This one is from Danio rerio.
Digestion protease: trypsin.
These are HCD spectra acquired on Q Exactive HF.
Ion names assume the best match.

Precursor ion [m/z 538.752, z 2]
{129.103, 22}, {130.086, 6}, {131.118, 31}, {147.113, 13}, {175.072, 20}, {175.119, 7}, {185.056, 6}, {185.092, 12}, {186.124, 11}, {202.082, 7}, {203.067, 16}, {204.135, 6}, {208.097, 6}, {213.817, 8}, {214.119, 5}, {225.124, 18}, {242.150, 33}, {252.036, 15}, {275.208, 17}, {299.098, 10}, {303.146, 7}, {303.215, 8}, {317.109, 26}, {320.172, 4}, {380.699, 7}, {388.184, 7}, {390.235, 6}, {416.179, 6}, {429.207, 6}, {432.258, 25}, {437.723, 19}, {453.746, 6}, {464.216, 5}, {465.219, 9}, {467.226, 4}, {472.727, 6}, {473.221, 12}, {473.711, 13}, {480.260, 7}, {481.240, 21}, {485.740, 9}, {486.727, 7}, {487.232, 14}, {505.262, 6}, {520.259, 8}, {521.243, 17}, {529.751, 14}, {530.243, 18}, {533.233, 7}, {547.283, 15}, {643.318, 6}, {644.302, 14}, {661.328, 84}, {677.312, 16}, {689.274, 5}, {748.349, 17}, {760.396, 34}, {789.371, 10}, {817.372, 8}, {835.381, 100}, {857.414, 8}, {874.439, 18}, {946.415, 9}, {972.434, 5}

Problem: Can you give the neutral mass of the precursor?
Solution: 1075.489 Da, obtained as 2 × (m/z − 1.00728).

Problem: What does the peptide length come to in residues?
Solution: It contains 9 residues.

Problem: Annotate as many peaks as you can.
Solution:
147.113,y1
303.215,y2
432.258,y3
547.283,y4
661.328,y5
760.396,y6
380.699,y6^2
874.439,y7
437.723,y7^2
481.240,y8^2
203.067,b2
317.109,b3
416.179,b4
129.103,y1-18
130.086,y1-17
643.318,y5-18
644.302,y5-17
857.414,y7-17
429.207,y7-17^2
472.727,y8-17^2
185.056,b2-18
299.098,b3-18
175.072,a2
388.184,a4
529.751,parent-18^2
530.243,parent-17^2
186.124,internal NV-28
202.082,internal SN
214.119,internal NV

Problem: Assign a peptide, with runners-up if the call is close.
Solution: {"DSNVNDERK": "99%"}
Further peaks fit a co-eluting peptide: LQSAGDDDKK, 2+, precursor 538.76. Ions: b2 242.150, y2 275.208, y3 390.235, y4 505.262, y6 677.312, y7 748.349, y8 835.381